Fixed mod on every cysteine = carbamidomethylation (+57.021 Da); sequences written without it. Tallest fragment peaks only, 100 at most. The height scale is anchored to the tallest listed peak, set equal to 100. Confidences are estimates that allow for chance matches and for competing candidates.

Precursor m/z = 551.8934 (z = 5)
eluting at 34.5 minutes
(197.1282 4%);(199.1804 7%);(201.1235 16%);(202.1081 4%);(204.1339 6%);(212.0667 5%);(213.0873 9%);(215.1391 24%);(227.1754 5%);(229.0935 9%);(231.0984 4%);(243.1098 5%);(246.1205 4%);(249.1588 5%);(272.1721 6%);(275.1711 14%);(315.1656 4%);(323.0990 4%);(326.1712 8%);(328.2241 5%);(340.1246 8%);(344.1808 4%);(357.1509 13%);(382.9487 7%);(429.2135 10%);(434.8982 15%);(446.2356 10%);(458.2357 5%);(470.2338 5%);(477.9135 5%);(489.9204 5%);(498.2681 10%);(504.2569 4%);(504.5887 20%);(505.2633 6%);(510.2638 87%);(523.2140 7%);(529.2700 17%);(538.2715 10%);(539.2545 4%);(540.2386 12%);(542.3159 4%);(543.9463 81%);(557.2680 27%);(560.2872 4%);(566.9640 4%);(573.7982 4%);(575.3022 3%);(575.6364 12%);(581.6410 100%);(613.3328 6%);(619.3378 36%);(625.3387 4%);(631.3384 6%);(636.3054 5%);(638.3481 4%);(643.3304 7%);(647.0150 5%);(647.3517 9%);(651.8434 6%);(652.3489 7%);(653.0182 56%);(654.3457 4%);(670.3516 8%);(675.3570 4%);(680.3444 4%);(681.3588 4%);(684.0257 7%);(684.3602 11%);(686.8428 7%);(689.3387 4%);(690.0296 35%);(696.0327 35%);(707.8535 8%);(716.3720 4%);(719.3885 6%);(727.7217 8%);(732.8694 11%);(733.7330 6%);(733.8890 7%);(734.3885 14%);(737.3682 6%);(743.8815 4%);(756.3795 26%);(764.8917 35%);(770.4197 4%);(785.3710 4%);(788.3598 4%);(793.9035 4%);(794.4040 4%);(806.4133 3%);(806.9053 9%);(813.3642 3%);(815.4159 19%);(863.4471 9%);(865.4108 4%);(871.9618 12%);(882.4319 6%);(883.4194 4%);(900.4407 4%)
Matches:
  SLNNQIETLLTPEGSRKNPARTCR (99%)
Calculated mass: 2754.4195 Da; Bonds covered: 12 of 23; Precursor neutral mass: 2754.431 Da
Peak annotations: int TL-H2O at 197.1282 | int LL-CO at 199.1804 | b2+ at 201.1235 | int ET-H2O at 213.0873 | int TL at 215.1391 | int LL at 227.1754 | int NN at 229.0935 | int ET at 231.0984 | int NQ at 243.1098 | b3+ at 315.1656 | int IET-H2O at 326.1712 | int TLL at 328.2241 | int IET at 344.1808 | int NNQ at 357.1509 | b4+ at 429.2135 | y11+++ at 434.8982 | int LNNQ at 470.2338 | y12+++ at 477.9135 | y13+++ at 510.2638 | a5+ at 529.2700 | b5-H2O+ at 539.2545 | b5-NH3+ at 540.2386 | y14+++ at 543.9463 | b5+ at 557.2680 | y15+++ at 581.6410 | y16+++ at 619.3378 | y11-NH3++ at 643.3304 | y11++ at 651.8434 | y11++ 13C at 652.3489 | y17+++ at 653.0182 | b6+ at 670.3516 | y18+++ at 696.0327 | y12-NH3++ at 707.8535 | y12++ at 716.3720 | y19+++ at 733.7330 | y13-NH3++ at 756.3795 | y13++ at 764.8917 | y14-H2O++ at 806.4133 | y14-NH3++ at 806.9053 | y14++ at 815.4159 | y15-NH3++ at 863.4471 | y15++ at 871.9618 | b8-H2O+ at 882.4319 | b8-NH3+ at 883.4194 | b8+ at 900.4407

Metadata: The sample is from Homo sapiens. Experimental condition: strain: primary adipose-derived stem cells; medium: StemPro E8 serum- and albumin-free medium; time: 24 h preconditioning; method: nanoUPLC C18 reversed phase, Q Exactive Plus, positive mode, label-free. The protein sample was treated with trypsin for digestion. The technique used to fragment the peptides was HCD.